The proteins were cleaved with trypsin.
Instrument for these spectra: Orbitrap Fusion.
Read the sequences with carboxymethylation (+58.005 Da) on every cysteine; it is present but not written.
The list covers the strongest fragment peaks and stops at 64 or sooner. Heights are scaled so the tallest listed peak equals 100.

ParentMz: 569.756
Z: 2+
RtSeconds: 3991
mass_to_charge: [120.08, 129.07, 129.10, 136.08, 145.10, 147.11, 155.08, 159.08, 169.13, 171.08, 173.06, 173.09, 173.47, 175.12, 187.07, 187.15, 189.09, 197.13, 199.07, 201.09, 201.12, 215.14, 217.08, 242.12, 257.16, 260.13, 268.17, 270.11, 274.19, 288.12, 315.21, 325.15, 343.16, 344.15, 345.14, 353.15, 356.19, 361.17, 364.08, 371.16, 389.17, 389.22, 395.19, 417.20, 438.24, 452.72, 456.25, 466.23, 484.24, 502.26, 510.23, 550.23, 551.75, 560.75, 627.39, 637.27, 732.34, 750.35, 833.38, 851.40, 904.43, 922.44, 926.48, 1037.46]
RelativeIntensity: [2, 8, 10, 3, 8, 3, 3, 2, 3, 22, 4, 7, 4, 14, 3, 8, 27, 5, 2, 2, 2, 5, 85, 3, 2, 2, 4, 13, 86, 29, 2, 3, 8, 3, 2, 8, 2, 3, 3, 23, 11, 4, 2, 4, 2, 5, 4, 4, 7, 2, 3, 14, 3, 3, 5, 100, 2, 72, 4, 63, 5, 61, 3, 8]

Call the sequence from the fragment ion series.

For the precursor at m/z 569.756 in charge state 2+, the neutral mass is 1137.497 Da.

y ions in order from the C-terminus, measured from water plus a proton (19.018):
y1 175.12: +156.10 = R
y2 274.19: +99.07 = V
y3 389.22: +115.03 = D
y4 550.23: +161.01 = C(+58.01)
y5 637.27: +87.04 = S
y6 750.35: +113.08 = L/I
y7 851.40: +101.05 = T
y8 922.44: +71.04 = A
y9 1037.46: +115.02 = D
Intact peptide (MH+) less the final y ion: 101.04 = T

b series from the N-terminal end, starting value H+ (1.007):
b2 217.08: +216.07 = a gap (could be D + T, or E + S, in either order)
b3 288.12: +71.04 = A
b4 389.17: +101.05 = T
b5 502.26: +113.09 = L/I

Match: TDATLSCDVR, calculated mass 1137.497 Da. The steps do not tell L from I, so the letters chosen there are not shown by the ladders.

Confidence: 99%
Ion assignments: AT-CO internal (145.10), AT-H2O internal (155.08), DA-CO internal (159.08), AT internal (173.09), y1 (175.12), DA internal (187.07), TL-CO internal (187.15), a2 (189.09), TL-H2O internal (197.13), b2-H2O (199.07), LS internal (201.12), TL internal (215.14), b2 (217.08), y2-NH3 (257.16), a3 (260.13), b3-H2O (270.11), y2 (274.19), b3 (288.12), a4 (361.17), SCD internal (364.08), b4-H2O (371.16), b4 (389.17), y3 (389.22), y7-H2O(2+) (417.20), y8-H2O(2+) (452.72), b5-H2O (484.24), b5 (502.26), y9-H2O(2+) (510.23), y4 (550.23), p-H2O(2+) (560.75), y5 (637.27), y6-H2O (732.34), y6 (750.35), y7-H2O (833.38), y7 (851.40), y8-H2O (904.43), y8 (922.44), y9 (1037.46)